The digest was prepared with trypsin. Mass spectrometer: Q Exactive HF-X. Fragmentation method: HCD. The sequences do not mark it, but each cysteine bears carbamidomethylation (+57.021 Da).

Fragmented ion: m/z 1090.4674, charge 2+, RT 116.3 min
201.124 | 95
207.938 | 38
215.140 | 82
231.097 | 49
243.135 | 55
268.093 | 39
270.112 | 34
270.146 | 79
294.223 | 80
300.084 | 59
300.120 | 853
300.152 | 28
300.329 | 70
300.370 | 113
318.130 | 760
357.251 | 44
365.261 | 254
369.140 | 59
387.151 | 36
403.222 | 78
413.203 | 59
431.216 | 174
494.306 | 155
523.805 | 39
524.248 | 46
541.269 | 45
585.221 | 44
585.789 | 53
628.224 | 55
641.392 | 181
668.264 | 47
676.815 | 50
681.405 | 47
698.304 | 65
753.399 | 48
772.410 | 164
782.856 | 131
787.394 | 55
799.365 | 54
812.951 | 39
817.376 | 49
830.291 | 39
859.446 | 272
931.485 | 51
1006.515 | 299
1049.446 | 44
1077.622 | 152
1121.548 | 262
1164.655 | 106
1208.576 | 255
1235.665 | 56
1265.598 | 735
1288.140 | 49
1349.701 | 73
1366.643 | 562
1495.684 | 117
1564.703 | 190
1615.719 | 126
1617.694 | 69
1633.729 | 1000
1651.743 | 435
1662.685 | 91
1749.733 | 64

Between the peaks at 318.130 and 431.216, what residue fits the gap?
The separation is 113.086, consistent with leucine or isoleucine (L/I) at residue mass 113.084.

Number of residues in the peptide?
It contains 19 residues.

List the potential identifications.
STEISS[Phospho]ETGSDFSMFEALR[Label:13C(6)]
Estimated confidence: firm

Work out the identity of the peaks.
b3-H2O	300.120
b3	318.130
y11	1265.598
y12	1366.643
y15-H3PO4	1651.743
y8	1006.515
y7	859.446
y9	1121.548
y10	1208.576
y3	365.261
y14-H3PO4	1564.703
b4	431.216
y6	772.410
y4	494.306
y14-H3PO4²⁺	782.856
y13	1495.684
IS internal	201.124
y14	1662.685
EI-CO internal	215.140
y2	294.223
a4	403.222
y15	1749.733
b4-H2O	413.203
EI internal	243.135
TE internal	231.097